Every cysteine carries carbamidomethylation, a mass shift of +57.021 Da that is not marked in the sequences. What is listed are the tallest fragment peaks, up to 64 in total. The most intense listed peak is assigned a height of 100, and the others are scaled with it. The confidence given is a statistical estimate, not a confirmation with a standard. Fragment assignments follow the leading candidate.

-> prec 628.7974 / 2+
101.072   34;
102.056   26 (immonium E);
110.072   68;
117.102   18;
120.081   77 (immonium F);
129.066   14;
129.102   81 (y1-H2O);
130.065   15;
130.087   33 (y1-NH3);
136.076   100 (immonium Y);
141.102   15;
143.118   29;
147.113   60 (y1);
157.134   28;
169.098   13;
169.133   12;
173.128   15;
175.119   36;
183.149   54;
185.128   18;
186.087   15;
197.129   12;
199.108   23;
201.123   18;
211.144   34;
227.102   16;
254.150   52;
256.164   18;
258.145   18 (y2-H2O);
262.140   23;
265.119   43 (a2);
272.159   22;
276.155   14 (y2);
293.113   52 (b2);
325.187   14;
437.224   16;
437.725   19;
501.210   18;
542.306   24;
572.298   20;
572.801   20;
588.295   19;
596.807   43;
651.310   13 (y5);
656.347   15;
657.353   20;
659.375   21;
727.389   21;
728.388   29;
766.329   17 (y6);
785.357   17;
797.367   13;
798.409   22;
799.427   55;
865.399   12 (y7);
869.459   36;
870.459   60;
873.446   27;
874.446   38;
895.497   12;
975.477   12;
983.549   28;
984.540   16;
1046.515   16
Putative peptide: YEVVDFNNEK, 0.99
Mods: none
Mass error: +6.5 ppm
Bond coverage: 6 of 9
Precursor neutral mass: 1255.580 Da

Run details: Digest: trypsin. For these spectra the fragmentation method was HCD.